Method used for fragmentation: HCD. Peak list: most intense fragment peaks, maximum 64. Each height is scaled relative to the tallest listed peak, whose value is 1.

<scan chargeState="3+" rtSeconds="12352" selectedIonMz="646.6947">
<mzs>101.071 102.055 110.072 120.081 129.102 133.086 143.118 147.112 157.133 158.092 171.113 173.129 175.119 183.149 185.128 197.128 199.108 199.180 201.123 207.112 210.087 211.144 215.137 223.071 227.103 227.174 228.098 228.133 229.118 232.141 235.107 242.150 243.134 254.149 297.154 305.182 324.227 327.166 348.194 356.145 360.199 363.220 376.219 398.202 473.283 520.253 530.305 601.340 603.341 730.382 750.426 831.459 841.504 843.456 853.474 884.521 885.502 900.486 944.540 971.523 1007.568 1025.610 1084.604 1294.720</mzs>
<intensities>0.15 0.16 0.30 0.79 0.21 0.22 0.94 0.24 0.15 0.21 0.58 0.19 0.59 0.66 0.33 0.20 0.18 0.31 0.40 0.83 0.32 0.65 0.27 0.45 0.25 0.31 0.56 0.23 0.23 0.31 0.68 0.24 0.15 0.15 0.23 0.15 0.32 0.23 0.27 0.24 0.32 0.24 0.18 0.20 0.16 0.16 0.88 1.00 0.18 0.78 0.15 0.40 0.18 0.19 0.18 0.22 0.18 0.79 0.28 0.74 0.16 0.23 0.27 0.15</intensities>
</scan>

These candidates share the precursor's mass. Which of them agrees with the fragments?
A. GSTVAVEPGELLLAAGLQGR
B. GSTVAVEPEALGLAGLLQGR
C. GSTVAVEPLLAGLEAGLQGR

GSTVAVEPLLAGLEAGLQGR, candidate C.

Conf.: 99%
Assigned peaks: 101.071 -> imm Q; 102.055 -> imm E; 158.092 -> y1-NH3; 175.119 -> y1; 228.098 -> b3-H2O; 232.141 -> y2; 242.150 -> LAG internal; 324.227 -> PLL internal; 327.166 -> b4-H2O; 360.199 -> y3; 398.202 -> b5-H2O; 473.283 -> y4; 530.305 -> y5; 601.340 -> y6; 730.382 -> y7; 900.486 -> y9; 971.523 -> y10; 1084.604 -> y11